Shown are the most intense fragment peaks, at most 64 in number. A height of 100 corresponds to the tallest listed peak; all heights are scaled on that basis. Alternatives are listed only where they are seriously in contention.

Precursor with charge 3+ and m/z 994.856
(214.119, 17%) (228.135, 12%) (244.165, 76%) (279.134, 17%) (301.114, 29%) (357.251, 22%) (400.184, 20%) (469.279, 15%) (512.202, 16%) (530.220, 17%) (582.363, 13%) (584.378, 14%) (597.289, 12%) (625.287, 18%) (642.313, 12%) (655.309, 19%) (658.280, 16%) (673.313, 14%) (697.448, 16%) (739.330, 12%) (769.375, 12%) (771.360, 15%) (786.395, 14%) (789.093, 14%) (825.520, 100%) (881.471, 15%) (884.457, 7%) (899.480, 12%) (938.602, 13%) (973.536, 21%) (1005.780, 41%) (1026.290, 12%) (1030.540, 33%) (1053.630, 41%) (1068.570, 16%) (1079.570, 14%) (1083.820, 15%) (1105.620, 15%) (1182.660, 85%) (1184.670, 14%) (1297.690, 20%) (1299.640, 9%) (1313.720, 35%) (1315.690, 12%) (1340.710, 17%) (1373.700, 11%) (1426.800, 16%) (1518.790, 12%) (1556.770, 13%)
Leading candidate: NEGVSSVLLGASNAEQLMEN(deam)IGAIQVLPK
Estimated probability: 0.99
Alternatives: -
Elemental formula: C128H216N34O45S; Calculated mass: 2981.5380 Da; Intensity explained: 56%; Bond coverage: 16 of 28; Source protein: Voltage-gated potassium channel subunit beta-2 (Kcnab2, P62482); Protein positions: 314-342; Species: Mus musculus
Ion assignments: 228.135: int QV; 244.165: y2+; 301.114: b3+; 357.251: y3+; 400.184: b4+; 584.378: y5+; 655.309: b7-H2O+; 673.313: b7+; 697.448: y6+; 769.375: b8-NH3+; 786.395: b8+; 825.520: y8+; 881.471: b9-H2O+; 899.480: b9+; 938.602: y9+; 1053.630: y10+; 1182.660: y11+; 1299.640: b14+; 1313.720: y12+; 1426.800: y13+; 1556.770: b16+

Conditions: Sample organism: Mus musculus. Recorded for this sample: material: brain. The proteins underwent trypsin digestion. Run on Q Exactive.